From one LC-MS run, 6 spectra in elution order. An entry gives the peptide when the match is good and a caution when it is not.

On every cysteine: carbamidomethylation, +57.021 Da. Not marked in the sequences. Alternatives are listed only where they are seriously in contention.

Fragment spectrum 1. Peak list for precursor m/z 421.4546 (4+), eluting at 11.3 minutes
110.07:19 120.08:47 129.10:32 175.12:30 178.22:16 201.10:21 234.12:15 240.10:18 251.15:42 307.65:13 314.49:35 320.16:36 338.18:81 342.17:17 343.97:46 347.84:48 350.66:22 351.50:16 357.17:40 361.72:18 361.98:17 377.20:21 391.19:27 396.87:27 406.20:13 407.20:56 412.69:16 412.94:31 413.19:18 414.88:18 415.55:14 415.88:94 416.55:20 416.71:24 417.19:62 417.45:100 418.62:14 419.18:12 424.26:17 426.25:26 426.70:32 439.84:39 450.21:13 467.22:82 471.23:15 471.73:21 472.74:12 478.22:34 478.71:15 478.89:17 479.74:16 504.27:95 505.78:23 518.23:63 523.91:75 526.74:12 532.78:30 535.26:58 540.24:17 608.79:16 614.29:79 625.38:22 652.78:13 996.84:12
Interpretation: LHKHCHQQFEYR (almost certain)
Mass error: -0.2 ppm
Fragment matches:
ion	m/z
Imm-H	110.07
Imm-F	120.08
y1	175.12
b2	251.15
y4(2+)	307.65
b7(3+)	314.49
y2	338.18
b8(3+)	357.17
b9(3+)	406.20
b6(2+)	407.20
prec-NH3(4+)	417.19
prec-NH3(4+)+i	417.45
y6-H2O(2+)	426.70
y3	467.22
b7(2+)	471.23
y10(3+)	478.22
y11(3+)	523.91
b8-NH3(2+)	526.74
b8(2+)	535.26
b9(2+)	608.79
y4	614.29
y9(2+)	652.78

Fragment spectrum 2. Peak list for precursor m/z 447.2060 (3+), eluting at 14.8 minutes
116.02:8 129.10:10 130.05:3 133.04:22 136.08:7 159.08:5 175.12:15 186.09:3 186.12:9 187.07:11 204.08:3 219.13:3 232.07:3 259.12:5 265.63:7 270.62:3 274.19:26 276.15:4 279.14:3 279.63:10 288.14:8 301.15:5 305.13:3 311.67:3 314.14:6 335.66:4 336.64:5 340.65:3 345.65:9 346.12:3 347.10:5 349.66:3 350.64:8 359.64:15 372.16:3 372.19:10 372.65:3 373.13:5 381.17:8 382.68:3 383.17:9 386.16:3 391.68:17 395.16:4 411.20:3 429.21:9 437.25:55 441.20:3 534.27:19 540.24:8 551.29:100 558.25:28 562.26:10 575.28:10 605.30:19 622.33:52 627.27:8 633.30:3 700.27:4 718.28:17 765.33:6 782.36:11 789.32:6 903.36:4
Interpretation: GKDAGECANYVR (almost certain)
Mass error: -1.8 ppm
Fragment matches:
ion	m/z
Imm-C(cam)	133.04
Imm-Y	136.08
int. DA-CO	159.08
y1	175.12
int. AN	186.09
b2	186.12
int. DA	187.07
int. CA-CO	204.08
y3(2+)	219.13
int. CA	232.07
b6-H2O(2+)	270.62
y2	274.19
y4(2+)	276.15
b6(2+)	279.63
b3	301.15
y5(2+)	311.67
int. CAN	346.12
int. GEC	347.10
b7-H2O(2+)	350.64
b7(2+)	359.64
b4	372.19
int. DAGE	373.13
y6-NH3(2+)	383.17
b8-H2O(2+)	386.16
y6(2+)	391.68
b8(2+)	395.16
b5-H2O	411.20
b5	429.21
y3	437.25
prec-H2O(3+)	441.20
y4-NH3	534.27
b6-H2O	540.24
y4	551.29
b6	558.25
y5-NH3	605.30
y5	622.33
b7-H2O	700.27
b7	718.28
y6-NH3	765.33
y6	782.36
b8	789.32
b9	903.36

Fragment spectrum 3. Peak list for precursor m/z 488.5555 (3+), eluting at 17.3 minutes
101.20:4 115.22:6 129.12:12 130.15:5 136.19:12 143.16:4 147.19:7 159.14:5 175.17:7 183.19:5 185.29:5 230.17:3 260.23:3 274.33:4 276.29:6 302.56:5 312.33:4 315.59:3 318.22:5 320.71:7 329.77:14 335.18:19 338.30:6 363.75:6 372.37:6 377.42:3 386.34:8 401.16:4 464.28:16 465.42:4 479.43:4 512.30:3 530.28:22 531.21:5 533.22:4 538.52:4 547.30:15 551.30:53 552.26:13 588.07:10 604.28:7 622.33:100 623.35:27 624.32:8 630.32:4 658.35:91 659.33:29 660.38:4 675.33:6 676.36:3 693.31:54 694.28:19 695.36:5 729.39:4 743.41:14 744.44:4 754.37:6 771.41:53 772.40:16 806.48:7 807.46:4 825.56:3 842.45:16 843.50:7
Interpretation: DREEQLAASECR (about even)
Fragment matches:
ion	m/z
y4-H2O	533.22

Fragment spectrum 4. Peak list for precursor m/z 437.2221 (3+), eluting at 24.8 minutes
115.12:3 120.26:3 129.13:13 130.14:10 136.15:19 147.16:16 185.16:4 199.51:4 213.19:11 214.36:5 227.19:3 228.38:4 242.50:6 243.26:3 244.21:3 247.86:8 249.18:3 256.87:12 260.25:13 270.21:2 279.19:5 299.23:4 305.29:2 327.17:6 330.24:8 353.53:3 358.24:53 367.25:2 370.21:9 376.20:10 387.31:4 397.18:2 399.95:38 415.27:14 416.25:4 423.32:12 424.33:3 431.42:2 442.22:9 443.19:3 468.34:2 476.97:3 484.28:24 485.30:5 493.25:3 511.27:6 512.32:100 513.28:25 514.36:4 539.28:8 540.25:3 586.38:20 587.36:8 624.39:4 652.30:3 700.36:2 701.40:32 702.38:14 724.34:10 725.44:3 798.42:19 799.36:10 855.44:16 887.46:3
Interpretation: SRGGPGPDYYLK (about even)
Fragment matches:
ion	m/z
b8	724.34
y7	855.44

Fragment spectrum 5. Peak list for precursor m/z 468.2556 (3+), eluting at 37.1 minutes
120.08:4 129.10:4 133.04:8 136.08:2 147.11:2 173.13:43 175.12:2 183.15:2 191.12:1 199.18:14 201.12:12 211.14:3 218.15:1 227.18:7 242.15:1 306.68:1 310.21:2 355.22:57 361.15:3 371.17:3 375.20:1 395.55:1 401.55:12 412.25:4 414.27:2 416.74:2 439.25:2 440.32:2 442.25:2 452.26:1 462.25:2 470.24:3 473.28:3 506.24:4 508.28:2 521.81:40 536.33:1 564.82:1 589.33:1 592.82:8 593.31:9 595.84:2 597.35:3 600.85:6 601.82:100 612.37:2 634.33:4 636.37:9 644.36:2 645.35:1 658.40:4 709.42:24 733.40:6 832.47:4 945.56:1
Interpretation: SLCPLVVKMAER (almost certain)
Mass error: -1.6 ppm
Fragment matches:
ion	m/z
Imm-C(cam)	133.04
a2	173.13
y1	175.12
int. PL-CO	183.15
b2	201.12
int. PL	211.14
int. PLV	310.21
b3	361.15
int. LCP	371.17
y3	375.20
y10(3+)	401.55
y7(2+)	416.74
y11(3+)	439.25
int. LVVK	440.32
prec-H2O(3+)	462.25
int. CPLV	470.24
y8(2+)	473.28
y4	506.24
y9(2+)	521.81
y10-H2O(2+)	592.82
y10-NH3(2+)	593.31
y10(2+)	601.82
y5	634.33
y6	733.40
y7	832.47
y8	945.56

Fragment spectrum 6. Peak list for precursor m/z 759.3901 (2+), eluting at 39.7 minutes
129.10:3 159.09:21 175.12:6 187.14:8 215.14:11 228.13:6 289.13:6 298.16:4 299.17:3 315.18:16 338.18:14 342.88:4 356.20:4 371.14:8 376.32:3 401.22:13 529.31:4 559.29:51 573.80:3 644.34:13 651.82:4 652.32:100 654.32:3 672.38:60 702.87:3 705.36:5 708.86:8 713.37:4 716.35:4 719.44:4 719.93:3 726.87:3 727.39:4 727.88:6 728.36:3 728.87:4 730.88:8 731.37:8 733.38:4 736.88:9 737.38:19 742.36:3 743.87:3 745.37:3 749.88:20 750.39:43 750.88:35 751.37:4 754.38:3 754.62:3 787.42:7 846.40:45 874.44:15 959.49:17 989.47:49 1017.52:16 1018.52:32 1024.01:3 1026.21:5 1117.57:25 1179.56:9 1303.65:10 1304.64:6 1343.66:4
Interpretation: TLWKDSDLPTWR (almost certain)
Mass error: -1.2 ppm
Fragment matches:
ion	m/z
Imm-W	159.09
y1	175.12
a2	187.14
b2	215.14
int. WK	315.18
b3	401.22
b4	529.31
y4	559.29
b5	644.34
y10(2+)	652.32
y5	672.38
y11(2+)	708.86
b6-H2O	713.37
b6	731.37
prec-H2O(2+)	750.39
prec-NH3(2+)	750.88
y6	787.42
b7	846.40
y7	874.44
b8	959.49
y8	989.47
y9	1117.57
y10	1303.65
b11	1343.66

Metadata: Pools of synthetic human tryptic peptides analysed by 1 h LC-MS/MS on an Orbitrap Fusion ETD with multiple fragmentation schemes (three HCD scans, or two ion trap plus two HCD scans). Conditions of this sample: run type: standard. MS2 fragmentation method: HCD. Source: synthetic peptides.